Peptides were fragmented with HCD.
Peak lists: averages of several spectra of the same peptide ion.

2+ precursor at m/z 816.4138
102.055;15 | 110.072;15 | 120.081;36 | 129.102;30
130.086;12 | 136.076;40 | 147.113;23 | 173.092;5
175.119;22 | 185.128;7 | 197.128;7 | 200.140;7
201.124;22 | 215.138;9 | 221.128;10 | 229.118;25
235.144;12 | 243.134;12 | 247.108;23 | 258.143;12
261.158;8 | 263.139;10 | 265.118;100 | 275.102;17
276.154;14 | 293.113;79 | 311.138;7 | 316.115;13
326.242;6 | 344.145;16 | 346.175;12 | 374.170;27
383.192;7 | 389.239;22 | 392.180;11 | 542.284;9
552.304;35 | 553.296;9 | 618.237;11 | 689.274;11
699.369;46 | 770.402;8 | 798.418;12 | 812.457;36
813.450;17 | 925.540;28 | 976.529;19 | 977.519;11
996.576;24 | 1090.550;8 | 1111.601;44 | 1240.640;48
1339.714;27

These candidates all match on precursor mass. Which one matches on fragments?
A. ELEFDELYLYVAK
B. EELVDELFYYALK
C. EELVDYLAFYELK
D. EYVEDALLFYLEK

Choice D (EYVEDALLFYLEK). b and y ions matched: 2 for A, 1 for B, 5 for C and 13 for D.

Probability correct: 0.99
Peak identities: 147.113: y1, 276.154: y2, 389.239: y3, 552.304: y4, 699.369: y5, 812.457: y6, 925.540: y7, 996.576: y8, 1111.601: y9, 1240.640: y10, 1339.714: y11, 293.113: b2, 392.180: b3, 129.102: y1-H2O, 130.086: y1-NH3, 258.143: y2-H2O, 275.102: b2-H2O, 374.170: b3-H2O, 618.237: b5-H2O, 689.274: b6-H2O, 102.055: a1, 265.118: a2, 185.128: internal AL, 201.124: internal VE-CO, 215.138: internal LE-CO, 229.118: internal VE, 235.144: internal YV-CO, 243.134: internal LE, 261.158: internal LF, 263.139: internal YV, 311.138: internal FY, 316.115: internal EDA, 344.145: internal VED, 120.081: immonium F, 136.076: immonium Y, 813.450: y6 13C